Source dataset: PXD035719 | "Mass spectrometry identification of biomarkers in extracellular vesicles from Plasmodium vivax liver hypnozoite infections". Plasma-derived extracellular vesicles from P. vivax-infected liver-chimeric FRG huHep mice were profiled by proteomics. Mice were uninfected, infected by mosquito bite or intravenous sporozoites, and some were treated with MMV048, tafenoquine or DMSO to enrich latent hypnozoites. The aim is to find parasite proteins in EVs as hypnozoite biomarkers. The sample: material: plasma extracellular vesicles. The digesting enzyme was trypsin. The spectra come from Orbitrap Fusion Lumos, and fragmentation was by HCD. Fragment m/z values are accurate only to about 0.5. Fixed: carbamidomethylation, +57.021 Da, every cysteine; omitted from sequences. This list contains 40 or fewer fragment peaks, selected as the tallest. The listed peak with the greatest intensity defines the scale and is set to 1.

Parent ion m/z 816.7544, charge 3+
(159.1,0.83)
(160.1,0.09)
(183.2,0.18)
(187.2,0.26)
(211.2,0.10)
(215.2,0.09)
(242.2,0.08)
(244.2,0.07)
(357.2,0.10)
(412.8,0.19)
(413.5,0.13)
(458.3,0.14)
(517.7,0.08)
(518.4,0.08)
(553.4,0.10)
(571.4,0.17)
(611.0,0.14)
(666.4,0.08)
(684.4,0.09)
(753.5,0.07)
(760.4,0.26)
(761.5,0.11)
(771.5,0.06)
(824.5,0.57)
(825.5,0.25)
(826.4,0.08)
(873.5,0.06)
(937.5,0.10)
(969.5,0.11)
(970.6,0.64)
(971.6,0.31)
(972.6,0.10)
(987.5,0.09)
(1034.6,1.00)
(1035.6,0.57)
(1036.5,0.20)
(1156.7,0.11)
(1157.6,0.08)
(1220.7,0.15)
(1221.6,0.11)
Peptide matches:
1. TIDQILSSELQWPLPEM[+15.9949]YLR, confident
Modified residues: oxidation on M17; Formula: C111H174N26O34S; Calculated mass: 2447.2406 Da; Precursor mass error: +0.3 ppm; Share of listed intensity explained: 76%; Bonds covered: 10 of 19; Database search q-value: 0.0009
Peak labels: y8 at 1034.6, imm W at 159.1, b9-NH3 at 970.6, y6 at 824.5, y8 iso1 at 1035.6, b9-NH3 iso1 at 971.6, a2 at 187.2, y6 iso1 at 825.5, y6++ at 412.8, b5 at 571.4, y9 at 1220.7, b4 at 458.3, y9++ at 611.0, b9-H2O at 969.5, y9 iso1 at 1221.6, y7 at 937.5, b5-H2O at 553.4, b2 at 215.2, b6 at 684.4, b9 at 987.5, y8++ at 517.7, b7-H2O at 753.5, b7 at 771.5